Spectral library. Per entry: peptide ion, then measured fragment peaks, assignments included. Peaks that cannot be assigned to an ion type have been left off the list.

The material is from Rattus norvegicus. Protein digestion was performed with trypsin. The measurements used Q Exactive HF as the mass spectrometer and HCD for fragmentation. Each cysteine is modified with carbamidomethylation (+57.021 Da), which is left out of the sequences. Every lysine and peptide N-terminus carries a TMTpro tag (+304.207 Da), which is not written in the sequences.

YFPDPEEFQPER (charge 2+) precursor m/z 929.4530
120.0811=11 = immonium F
136.0759=7 = immonium Y
158.0926=3 = y1-NH3+
175.1191=24 = y1+
185.0923=3 = internal-PD-CO
199.1077=6 = internal-PE-CO
213.0868=4 = internal-PD
226.1187=6 = internal-QP
227.1026=16 = internal-PE
276.1346=3 = internal-FQ
305.2143=23 = cleaved tag
355.1612=3 = internal-QPE
356.1453=13 = internal-PEE
384.1878=14 = y3-NH3+
401.2144=10 = y3+
440.2829=20 = a1+
468.2780=32 = b1+
503.2132=5 = internal-PEEF
587.3514=8 = a2+
615.3466=12 = b2+
631.2728=8 = internal-PEEFQ
676.3416=15 = y5+
715.2937=3 = internal-PDPEEF
805.3839=13 = y6+
827.4261=16 = b4+
1014.4524=4 = y8-NH3+
1031.4796=100 = y8+
1243.5583=3 = y10+
ID confidence: 0.99

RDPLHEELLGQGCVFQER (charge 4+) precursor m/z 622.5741
120.0809=21 = immonium F
158.0924=8 = y1-NH3+
175.1189=28 = y1+
186.0872=10 = internal-GQ
218.0592=7 = internal-GC
243.1086=5 = internal-GQG
267.1085=3 = internal-HE
276.1339=7 = internal-FQ
287.1346=4 = y2-NH3+
288.6745=7 = b2++
304.1611=8 = y2+
305.2141=4 = cleaved tag
317.1274=4 = internal-GCV
351.5313=6 = b6+++
393.7428=6 = b4++
394.5455=15 = b7+++
415.1932=7 = y3-NH3+
432.2201=14 = y3+
432.2402=4 = b8+++
453.7585=3 = b5-NH3++
462.2722=25 = b5++
518.2805=3 = b6-NH3++
526.7938=25 = b6++
559.3157=5 = b2-NH3+
562.2616=5 = y4-NH3+
576.3424=14 = b2+
579.2880=52 = y4+
582.8016=6 = b7-NH3++
591.3148=100 = b7++
606.2879=4 = internal-PLHEE
647.8569=42 = b8++
678.3564=27 = y5+
704.3989=10 = b9++
732.9101=7 = b10++
758.4839=3 = a4+
769.4524=3 = b4-NH3+
786.4790=4 = b4+
838.3871=10 = y6+
895.4086=22 = y7+
1063.4626=3 = y9-NH3+
1080.4885=5 = y9+
ID confidence: 0.99